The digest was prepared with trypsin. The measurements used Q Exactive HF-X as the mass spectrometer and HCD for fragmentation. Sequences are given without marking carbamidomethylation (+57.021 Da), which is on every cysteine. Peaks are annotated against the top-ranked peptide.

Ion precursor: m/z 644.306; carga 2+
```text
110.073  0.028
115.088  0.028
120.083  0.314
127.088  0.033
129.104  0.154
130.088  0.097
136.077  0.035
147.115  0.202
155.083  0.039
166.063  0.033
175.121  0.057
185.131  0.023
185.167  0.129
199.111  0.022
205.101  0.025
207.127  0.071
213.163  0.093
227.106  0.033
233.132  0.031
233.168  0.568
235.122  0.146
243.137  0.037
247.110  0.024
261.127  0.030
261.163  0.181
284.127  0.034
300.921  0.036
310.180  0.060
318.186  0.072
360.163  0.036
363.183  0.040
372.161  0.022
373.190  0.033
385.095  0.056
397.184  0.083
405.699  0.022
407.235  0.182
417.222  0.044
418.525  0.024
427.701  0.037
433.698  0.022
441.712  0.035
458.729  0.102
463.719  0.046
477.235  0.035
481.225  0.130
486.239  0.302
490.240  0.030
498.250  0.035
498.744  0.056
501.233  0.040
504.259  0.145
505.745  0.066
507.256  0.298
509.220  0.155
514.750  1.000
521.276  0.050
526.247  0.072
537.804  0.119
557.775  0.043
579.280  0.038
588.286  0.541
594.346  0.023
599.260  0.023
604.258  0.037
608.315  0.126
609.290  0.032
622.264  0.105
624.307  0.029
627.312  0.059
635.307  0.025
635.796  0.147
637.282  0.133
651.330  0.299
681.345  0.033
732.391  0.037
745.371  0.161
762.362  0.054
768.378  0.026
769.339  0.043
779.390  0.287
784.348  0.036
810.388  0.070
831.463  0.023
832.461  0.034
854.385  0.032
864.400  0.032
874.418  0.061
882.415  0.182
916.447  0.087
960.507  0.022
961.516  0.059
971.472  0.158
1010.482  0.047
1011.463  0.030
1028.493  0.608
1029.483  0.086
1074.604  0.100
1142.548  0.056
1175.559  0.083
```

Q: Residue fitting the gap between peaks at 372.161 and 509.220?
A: The spacing comes out at 137.059. That corresponds to histidine (H), residue mass 137.059.

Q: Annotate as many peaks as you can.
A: 175.121 [y1+], 417.222 [y4+], 504.259 [y5+], 651.330 [y6+], 779.390 [y7+], 916.447 [y8+], 458.729 [y8++], 507.256 [y9++], 372.161 [b3+], 509.220 [b4+], 637.282 [b5+], 784.348 [b6+], 762.362 [y7-NH3+], 498.250 [y9-H2O++], 498.744 [y9-NH3++], 247.110 [a2+], 481.225 [a4+], 609.290 [a5+], 635.796 [precursor-NH3++], 363.183 [int. PHQ], 526.247 [int. YPHQ], 110.073 [H immonium], 120.083 [F immonium], 136.077 [Y immonium]

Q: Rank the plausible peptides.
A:
- [Gln->pyro-Glu]-QYPHQFSGGQR, 99%
Probable co-eluting peptide: LFGPEHSNPYK, 2+, precursor 644.83. Ions: 147.115 [y1+], 261.163 [b2+], 310.180 [y2+], 318.186 [b3+], 407.235 [y3+], 521.276 [y4+], 608.315 [y5+], 681.345 [b6+], 745.371 [y6+], 768.378 [b7+], 874.418 [y7+], 971.472 [y8+], 1028.493 [y9+], 1142.548 [b10+], 1175.559 [y10+]